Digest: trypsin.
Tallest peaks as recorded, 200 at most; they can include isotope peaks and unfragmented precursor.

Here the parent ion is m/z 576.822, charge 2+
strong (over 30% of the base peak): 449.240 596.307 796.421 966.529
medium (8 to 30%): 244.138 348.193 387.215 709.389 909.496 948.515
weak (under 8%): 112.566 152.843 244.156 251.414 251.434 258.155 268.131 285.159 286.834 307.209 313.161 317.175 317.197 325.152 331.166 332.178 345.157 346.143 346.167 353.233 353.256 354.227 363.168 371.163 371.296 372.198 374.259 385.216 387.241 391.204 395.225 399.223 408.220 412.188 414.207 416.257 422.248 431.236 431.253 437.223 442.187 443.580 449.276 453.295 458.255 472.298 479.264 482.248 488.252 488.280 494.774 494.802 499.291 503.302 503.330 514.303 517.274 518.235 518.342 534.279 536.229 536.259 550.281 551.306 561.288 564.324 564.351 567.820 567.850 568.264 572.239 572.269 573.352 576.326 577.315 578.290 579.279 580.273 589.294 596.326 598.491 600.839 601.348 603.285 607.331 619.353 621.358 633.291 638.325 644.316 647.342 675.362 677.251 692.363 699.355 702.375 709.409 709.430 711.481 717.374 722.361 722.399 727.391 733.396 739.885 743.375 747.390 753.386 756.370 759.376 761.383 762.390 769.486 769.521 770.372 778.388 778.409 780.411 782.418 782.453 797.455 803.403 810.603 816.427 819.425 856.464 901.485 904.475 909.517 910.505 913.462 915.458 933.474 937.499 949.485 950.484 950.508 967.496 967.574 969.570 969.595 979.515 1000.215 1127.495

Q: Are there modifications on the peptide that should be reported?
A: Negative.

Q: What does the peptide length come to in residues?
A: 11 residues long.

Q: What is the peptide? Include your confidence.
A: SVGLSIFTNSK
Estimated confidence: firm, 99%
Other contenders: nothing close

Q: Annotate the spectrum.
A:
y9	966.529
y7	796.421
y5	596.307
y4	449.240
y6	709.389
y3	348.193
y9-H2O	948.515
y8	909.496
y8 13C	910.505
y7-H2O	778.409
precursor-H2O^2	567.820
internal FTN-H2O	345.157
y5-NH3	579.279
y6-NH3	692.363
y3-NH3	331.166
b9-H2O	901.485
internal FTN	363.168

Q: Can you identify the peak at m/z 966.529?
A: Peak m/z 966.529 -> y9: the last 9 residues (GLSIFTNSK), charge 1+.

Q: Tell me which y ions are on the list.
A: y3, y4, y5, y6, y7, y8 and y9.

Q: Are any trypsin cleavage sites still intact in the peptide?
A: Missed cleavages: none.